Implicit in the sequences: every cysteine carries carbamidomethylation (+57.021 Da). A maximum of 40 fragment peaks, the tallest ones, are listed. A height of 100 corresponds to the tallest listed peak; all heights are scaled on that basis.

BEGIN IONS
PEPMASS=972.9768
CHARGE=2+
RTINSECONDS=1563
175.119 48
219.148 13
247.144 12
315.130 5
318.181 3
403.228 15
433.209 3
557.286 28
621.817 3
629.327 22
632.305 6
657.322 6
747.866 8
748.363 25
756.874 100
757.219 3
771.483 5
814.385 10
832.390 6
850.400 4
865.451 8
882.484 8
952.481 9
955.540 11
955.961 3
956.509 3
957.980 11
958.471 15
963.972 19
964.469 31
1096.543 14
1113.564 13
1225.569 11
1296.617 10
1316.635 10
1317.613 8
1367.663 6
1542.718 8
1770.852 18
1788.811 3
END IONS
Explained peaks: 175.119 y1, 219.148 a2, 247.144 b2, 315.130 int. ADQ, 318.181 b3, 403.228 y3, 433.209 b4, 557.286 y10++, 621.817 y11++, 629.327 y5, 632.305 b6, 657.322 y12++, 747.866 y14-H2O++, 748.363 y14-NH3++, 756.874 y14++, 814.385 y15++, 832.390 b8, 865.451 y7-NH3, 882.484 y7, 952.481 y8-NH3, 963.972 precursor-H2O++, 964.469 precursor-NH3++, 1096.543 y10-NH3, 1113.564 y10, 1225.569 y11-NH3, 1296.617 y12-NH3, 1316.635 b13, 1367.663 y13-NH3, 1542.718 b15, 1770.852 b17
Putative peptide: FVADQAAEGSSPRPEVER (0.99)
PTMs: none | Molecular formula: C82H129N25O30 | Theoretical neutral mass: 1943.9337 Da | Precursor mass error: +2.7 ppm | Explained intensity: 88% | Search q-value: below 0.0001 | Measured neutral mass: 1943.939 Da

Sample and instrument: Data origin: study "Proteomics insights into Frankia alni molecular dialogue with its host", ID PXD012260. Sample: Frankia alni ACN14a. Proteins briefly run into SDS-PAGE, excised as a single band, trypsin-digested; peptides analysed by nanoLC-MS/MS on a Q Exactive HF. Sample conditions: strain: ACN14a. Proteins were cut into peptides with trypsin.